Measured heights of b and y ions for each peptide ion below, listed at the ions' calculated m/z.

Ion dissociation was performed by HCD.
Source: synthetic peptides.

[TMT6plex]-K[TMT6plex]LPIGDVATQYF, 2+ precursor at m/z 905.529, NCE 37
541.852=100% "b6++"
626.905=41% "b8++"
591.387=33% "b7++"
1082.697=23% "b6"
587.428=21% "b1"
677.429=18% "b9++"
700.512=18% "b2"
741.458=12% "b10++"
1181.766=8% "b7"
1252.803=8% "b8"
166.086=5% "y1"
329.150=5% "y2"
910.649=5% "b4"
1353.851=3% "b9"
967.670=2% "b5"
1481.909=2% "b10"
797.565=1% "b3"
822.990=1% "b11++"

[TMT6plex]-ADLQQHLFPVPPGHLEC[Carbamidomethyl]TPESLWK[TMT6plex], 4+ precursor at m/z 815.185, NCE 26
815.451=100% "b13++"
518.293=11% "b7++"
591.827=11% "b8++"
461.751=8% "b6++"
940.482=7% "y14++"
988.567=7% "y6"
1038.543=5% "y16++"
562.355=3% "y2"
689.888=3% "b10++"
1112.077=3% "y17++"
376.276=2% "y1"
494.787=2% "y6++"
589.656=2% "b14+++"
670.365=2% "b16+++"
757.391=2% "b18+++"
785.435=2% "b5"
627.351=1% "b15+++"
723.709=1% "b17+++"
762.471=1% "y4"

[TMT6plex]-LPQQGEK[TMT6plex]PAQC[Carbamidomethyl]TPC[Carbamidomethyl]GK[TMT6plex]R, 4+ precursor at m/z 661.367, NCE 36
767.405=100% "y16+++"
343.254=47% "b1"
620.377=31% "b7++"
702.358=26% "y10++"
587.660=13% "y11+++"
175.119=10% "y1"
823.450=9% "b16+++"
649.682=8% "y13+++"
846.482=8% "y5"
882.488=8% "b6"
692.368=6% "y14+++"
974.019=6% "y13++"
568.366=5% "b3"
848.466=5% "b11++"
423.745=4% "y5++"
696.424=4% "b4"
704.422=4% "b9++"
880.987=4% "y11++"
898.990=4% "b12++"
618.313=3% "y8++"
630.674=3% "y12+++"
653.831=3% "y9++"
735.054=3% "y15+++"
1038.048=3% "y14++"
1107.560=3% "y7"
1150.604=3% "y16++"
1403.708=3% "y10"
295.203=1% "y3++"
474.268=1% "y6++"
554.284=1% "y7++"

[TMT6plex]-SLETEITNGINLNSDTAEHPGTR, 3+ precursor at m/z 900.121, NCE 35
789.419=100% "b5"
430.241=59% "y4"
902.503=46% "b6"
1174.615=35% "b9"
567.300=32% "y5"
1184.529=32% "y11"
868.427=28% "y8"
1070.486=23% "y10"
559.329=22% "b3"
660.377=21% "b4"
1003.551=21% "b7"
1411.656=20% "y13"
1297.613=15% "y12"
175.119=13% "y1"
1117.594=13% "b8"
767.379=11% "y7"
983.454=10% "y9"
317.202=8% "b1"
696.342=8% "y6"
1287.699=8% "b10"
1401.742=5% "b11"
333.188=4% "y3"
284.154=3% "y5++"
276.167=2% "y2"
434.717=2% "y8++"
1524.740=2% "y14"
1581.762=2% "y15"

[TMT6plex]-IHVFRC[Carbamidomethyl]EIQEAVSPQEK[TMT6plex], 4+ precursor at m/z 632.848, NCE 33
365.718=100% "y4++"
806.927=98% "b11++"
771.408=66% "b10++"
730.430=50% "y4"
505.318=45% "y2"
856.461=39% "b12++"
376.276=29% "y1"
514.608=29% "b10+++"
409.234=25% "y5++"
899.977=25% "b13++"
706.887=23% "b9++"
642.858=16% "b8++"
817.462=16% "y5"
471.594=12% "b9+++"
538.287=12% "b11+++"
600.321=11% "b13+++"
586.316=7% "b7++"
317.192=5% "y3++"
343.254=5% "b1"
480.313=2% "b2"
579.382=2% "b3"

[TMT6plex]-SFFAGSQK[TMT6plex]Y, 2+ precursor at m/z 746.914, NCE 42
317.202=100% "b1"
464.271=87% "b2"
611.339=85% "b3"
682.376=51% "b4"
539.339=46% "y2"
811.451=41% "y5"
739.398=39% "b5"
882.488=36% "y6"
826.430=30% "b6"
754.430=24% "y4"
667.398=21% "y3"
954.488=18% "b7"
1029.557=18% "y7"
1176.625=12% "y8"
656.377=7% "b8++"

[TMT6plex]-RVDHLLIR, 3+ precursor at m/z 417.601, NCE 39
300.687=100% "b3++"
175.119=64% "y1"
651.430=22% "y5"
401.287=21% "y3"
193.639=20% "b1++"
425.758=16% "b5++"
514.371=15% "y4"
369.216=13% "b4++"
482.301=7% "b6++"
288.203=6% "y2"
600.367=5% "b3"
386.271=3% "b1"
737.426=3% "b4"
243.174=2% "b2++"
326.219=2% "y5++"
485.340=1% "b2"
865.525=1% "y7"

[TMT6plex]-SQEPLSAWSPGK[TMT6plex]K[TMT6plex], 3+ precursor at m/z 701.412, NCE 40
574.303=100% "b3"
887.608=72% "y4"
444.308=54% "y4++"
445.261=36% "b2"
974.640=35% "y5"
942.509=33% "b7"
871.472=31% "b6"
376.276=27% "y1"
317.202=26% "b1"
784.440=24% "b5"
487.824=22% "y5++"
764.966=15% "y10++"
671.356=12% "b4"
790.555=12% "y3"
580.863=11% "y6++"
1160.719=11% "y6"
1215.621=11% "b9"
659.898=10% "y8++"
1128.589=10% "b8"
616.382=7% "y7++"
1231.756=7% "y7"
1318.788=5% "y8"
1528.925=4% "y10"
367.270=3% "y2++"
716.440=2% "y9++"
829.488=2% "y11++"
863.980=2% "b12++"
1657.968=2% "y11"

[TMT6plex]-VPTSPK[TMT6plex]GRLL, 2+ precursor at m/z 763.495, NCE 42
1197.752=100% "y9"
329.239=80% "b1"
599.379=26% "y9++"
912.619=12% "y6"
999.651=7% "y7"
1100.699=6% "y8"
614.371=5% "b4"
527.339=4% "b3"
641.406=4% "b8++"
458.309=3% "y4"
500.329=3% "y7++"
550.853=3% "y8++"
401.287=2% "y3"
426.291=2% "b2"
456.813=2% "y6++"
697.948=2% "b9++"

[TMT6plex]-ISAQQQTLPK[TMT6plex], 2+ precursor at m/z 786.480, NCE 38
473.328=100% "y2"
343.254=26% "b1"
430.286=19% "b2"
629.382=14% "b4"
376.276=13% "y1"
501.323=13% "b3"
986.547=10% "b7"
757.441=9% "b5"
586.413=8% "y3"
885.499=8% "b6"
1099.631=7% "b8"
687.460=6% "y4"
815.519=3% "y5"
943.577=3% "y6"
1071.636=3% "y7"
1229.705=2% "y9"

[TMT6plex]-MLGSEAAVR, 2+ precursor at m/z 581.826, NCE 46
175.119=100% "y1"
361.211=38% "b1"
747.391=38% "b5"
416.262=33% "y4"
818.428=26% "b6"
618.348=15% "b4"
531.316=14% "b3"
802.442=13% "y8"
474.295=12% "b2"
689.358=11% "y7"
889.465=11% "b7"
274.187=7% "y2"
545.304=4% "y5"
632.336=3% "y6"